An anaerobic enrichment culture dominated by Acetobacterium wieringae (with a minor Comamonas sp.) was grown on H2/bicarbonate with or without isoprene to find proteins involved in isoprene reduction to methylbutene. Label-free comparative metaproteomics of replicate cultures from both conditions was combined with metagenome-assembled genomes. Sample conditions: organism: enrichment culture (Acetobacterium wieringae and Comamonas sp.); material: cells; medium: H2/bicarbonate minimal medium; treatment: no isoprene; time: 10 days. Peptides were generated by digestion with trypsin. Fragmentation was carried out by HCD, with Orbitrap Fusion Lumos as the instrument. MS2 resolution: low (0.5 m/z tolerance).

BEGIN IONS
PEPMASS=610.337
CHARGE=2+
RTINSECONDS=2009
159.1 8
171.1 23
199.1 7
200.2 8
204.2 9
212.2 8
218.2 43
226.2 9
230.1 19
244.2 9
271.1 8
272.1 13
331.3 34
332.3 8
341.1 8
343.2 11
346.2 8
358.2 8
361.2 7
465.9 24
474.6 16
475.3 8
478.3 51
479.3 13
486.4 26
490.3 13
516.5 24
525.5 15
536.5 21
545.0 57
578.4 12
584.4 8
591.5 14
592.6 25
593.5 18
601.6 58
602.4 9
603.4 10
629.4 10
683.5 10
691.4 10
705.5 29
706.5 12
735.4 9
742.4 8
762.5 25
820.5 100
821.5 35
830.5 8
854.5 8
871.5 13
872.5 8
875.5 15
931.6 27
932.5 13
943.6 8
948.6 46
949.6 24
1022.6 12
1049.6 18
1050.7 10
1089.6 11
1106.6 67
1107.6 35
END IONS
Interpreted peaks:
820.5 → y7
1106.6 → y10
601.6 → parent-H2O^2+
545.0 → y10-H2O^2+
478.3 → y4
948.6 → y8
218.2 → y2
821.5 → y7 isotope
1107.6 → y10 isotope
331.3 → y3
705.5 → y6
949.6 → y8 isotope
171.1 → b2
1049.6 → y9
525.5 → y9^2+
591.5 → y5
871.5 → b8-H2O
272.1 → b3
479.3 → y4 isotope
706.5 → y6 isotope
1089.6 → y10-NH3
629.4 → b6
1050.7 → y9 isotope
244.2 → a3
742.4 → b7
200.2 → y2-H2O
What it could be:
#1 LGTQDNIFLAK: 0.99
Chemical formula: C55H90N14O17
Calculated mass: 1218.6608 Da
Bonds covered: 9 of 10
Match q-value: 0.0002
Observed mass: 1218.659 Da
Residues whose order the peaks leave open: A10-K11